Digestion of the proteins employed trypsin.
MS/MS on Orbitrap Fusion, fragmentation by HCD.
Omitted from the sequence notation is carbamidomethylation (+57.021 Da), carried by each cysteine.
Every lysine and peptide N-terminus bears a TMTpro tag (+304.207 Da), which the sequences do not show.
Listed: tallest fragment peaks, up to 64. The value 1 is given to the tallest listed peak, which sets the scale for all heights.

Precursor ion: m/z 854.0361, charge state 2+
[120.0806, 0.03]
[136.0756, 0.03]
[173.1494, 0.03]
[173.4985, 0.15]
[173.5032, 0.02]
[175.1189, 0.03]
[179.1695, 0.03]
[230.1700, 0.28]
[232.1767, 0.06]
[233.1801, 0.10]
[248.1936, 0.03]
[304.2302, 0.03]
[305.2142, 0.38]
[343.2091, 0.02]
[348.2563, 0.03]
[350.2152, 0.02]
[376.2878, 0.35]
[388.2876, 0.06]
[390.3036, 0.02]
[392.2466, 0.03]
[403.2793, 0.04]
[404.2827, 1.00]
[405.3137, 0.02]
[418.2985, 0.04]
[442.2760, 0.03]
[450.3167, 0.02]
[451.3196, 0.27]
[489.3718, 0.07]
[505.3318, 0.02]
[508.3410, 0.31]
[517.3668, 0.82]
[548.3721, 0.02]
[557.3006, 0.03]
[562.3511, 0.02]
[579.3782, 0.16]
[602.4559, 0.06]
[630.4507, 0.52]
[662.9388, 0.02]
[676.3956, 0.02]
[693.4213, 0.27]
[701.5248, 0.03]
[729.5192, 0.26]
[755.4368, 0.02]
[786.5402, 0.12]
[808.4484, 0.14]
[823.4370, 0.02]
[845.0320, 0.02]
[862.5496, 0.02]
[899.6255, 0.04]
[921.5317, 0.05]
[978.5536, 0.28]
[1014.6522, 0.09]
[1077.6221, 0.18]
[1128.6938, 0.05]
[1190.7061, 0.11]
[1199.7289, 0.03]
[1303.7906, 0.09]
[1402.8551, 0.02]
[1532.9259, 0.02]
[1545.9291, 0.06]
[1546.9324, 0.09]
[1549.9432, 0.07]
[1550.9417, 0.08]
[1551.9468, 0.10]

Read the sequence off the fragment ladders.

Precursor (2+) at m/z 854.0361: neutral mass 1706.058 Da.

y series | from C-terminus | start H2O + H+ (19.018):
y1 451.3196: +432.3018 = K(+304.21)
y2 508.3410: +57.0214 = G
y3 579.3782: +71.0372 = A
y4 693.4213: +114.0431 = N
y5 808.4484: +115.0271 = D
y6 921.5317: +113.0833 = L/I
y7 978.5536: +57.0219 = G
y8 1077.6221: +99.0685 = V
y9 1190.7061: +113.0840 = L/I
y10 1303.7906: +113.0845 = L/I
The gap from the last y ion to the whole peptide (MH+) is 403.27, which corresponds to V with the terminal +304.21

b series, read from the N-terminus, starting from a proton (1.007):
b1 404.2827: +403.2754 = V with the terminal +304.21
b2 517.3668: +113.0841 = L/I
b3 630.4507: +113.0839 = L/I
b4 729.5192: +99.0685 = V
b5 786.5402: +57.0210 = G
b6 899.6255: +113.0853 = L/I
b7 1014.6522: +115.0267 = D
b8 1128.6938: +114.0416 = N
b9 1199.7289: +71.0351 = A
What is left from the last b ion to MH+ less water: 489.33 = tentatively G + K(+304.21), order unknown

VIIVGLDNAGK is the matched peptide, and its calculated mass is 1706.059 Da. The ladders do not distinguish L from I.

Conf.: secure
Annotated peaks: 305.2142 [whole tag]; 376.2878 [a1]; 404.2827 [b1]; 451.3196 [y1]; 489.3718 [a2]; 508.3410 [y2]; 517.3668 [b2]; 562.3511 [y3-NH3]; 579.3782 [y3]; 602.4559 [a3]; 630.4507 [b3]; 676.3956 [y4-NH3]; 693.4213 [y4]; 701.5248 [a4]; 729.5192 [b4]; 786.5402 [b5]; 808.4484 [y5]; 845.0320 [p-H2O++]; 899.6255 [b6]; 921.5317 [y6]; 978.5536 [y7]; 1014.6522 [b7]; 1077.6221 [y8]; 1128.6938 [b8]; 1190.7061 [y9]; 1199.7289 [b9]; 1303.7906 [y10]